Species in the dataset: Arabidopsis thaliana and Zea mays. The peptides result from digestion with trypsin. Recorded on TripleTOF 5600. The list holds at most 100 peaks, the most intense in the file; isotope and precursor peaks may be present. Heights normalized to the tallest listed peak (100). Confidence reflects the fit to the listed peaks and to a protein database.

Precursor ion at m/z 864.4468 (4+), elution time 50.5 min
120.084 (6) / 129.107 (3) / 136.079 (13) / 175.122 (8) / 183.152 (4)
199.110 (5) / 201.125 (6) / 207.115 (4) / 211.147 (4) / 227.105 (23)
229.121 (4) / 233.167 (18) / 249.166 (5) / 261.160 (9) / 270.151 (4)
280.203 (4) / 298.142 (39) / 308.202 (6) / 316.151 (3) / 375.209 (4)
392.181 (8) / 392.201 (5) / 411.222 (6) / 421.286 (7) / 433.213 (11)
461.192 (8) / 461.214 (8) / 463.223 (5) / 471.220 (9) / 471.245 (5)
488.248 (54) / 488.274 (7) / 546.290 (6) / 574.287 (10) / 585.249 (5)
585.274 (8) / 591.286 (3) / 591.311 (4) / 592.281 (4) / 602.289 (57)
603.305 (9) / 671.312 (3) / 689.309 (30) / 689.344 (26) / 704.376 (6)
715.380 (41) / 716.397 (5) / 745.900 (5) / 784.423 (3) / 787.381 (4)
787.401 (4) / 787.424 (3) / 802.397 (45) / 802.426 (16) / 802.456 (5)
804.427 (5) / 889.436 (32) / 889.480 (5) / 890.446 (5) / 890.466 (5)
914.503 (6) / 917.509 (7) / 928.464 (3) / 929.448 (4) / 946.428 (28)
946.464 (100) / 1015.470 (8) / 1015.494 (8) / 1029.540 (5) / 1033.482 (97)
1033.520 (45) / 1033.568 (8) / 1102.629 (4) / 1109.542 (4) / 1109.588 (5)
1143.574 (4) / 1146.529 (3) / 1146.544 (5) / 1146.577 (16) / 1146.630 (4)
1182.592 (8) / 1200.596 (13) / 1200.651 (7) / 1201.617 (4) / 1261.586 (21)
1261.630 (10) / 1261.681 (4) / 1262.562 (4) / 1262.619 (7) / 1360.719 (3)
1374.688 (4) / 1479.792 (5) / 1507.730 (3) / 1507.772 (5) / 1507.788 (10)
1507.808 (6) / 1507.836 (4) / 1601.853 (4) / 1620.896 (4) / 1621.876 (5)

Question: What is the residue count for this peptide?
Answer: It has 33 residues.

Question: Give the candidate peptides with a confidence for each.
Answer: IFNGSGKPIDNGPPILPEAYLDISGSSINPSER (prob. 0.99)

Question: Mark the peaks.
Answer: y1 at 175.12, y4 at 488.25, y5 at 602.29, y6 at 715.38, y7 at 802.40, y8 at 889.44, y9 at 946.46, y10 at 1033.48, y11 at 1146.58, y12 at 1261.59, y13 at 1374.69, b2 at 261.16, b3 at 375.21, b7 at 704.38, b9 at 914.50, b10 at 1029.54, b11 at 1143.57, b12 at 1200.60, b15 at 1507.79, b16 at 1620.90, y4-NH3 at 471.22, y5-NH3 at 585.27, y9-H2O at 928.46, y9-NH3 at 929.45, y10-H2O at 1015.47, b8-NH3 at 784.42, b8-H2O²⁺ at 392.20, b12-H2O at 1182.59, b12-NH3²⁺ at 592.28, b14-NH3²⁺ at 689.34, b15-NH3²⁺ at 745.90, b16-NH3²⁺ at 802.43, a2 at 233.17, a15 at 1479.79, int(PI-CO) at 183.15, int(PE-CO) at 199.11, int(IS) at 201.13, int(PI) at 211.15, int(PE) at 227.11, int(ID) at 229.12, int(PEA) at 298.14, int(PPI) at 308.20, int(DIS) at 316.15, int(YLD) at 392.18, int(LPEA) at 411.22, int(PPIL) at 421.29, int(AYLD) at 463.22, int(PEAYL) at 574.29, int(PEAYLD) at 689.31, immonium F at 120.08, immonium Y at 136.08, y8 13C at 890.45, b12 13C at 1201.62, b16 13C at 1621.88

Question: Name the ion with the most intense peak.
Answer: m/z 946.464, ion y9, the last 9 residues (GSSINPSER), charge 1+.

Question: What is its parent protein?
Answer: V-type proton ATPase subunit B2 (VHA-B2, Q9SZN1, Arabidopsis thaliana), residues 104 to 136; it is shared, with other genes numbering 13.

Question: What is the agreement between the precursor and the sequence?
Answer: The theoretical value, m/z 864.4427, yields a relative error of +4.8 ppm.

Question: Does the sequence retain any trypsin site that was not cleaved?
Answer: None present.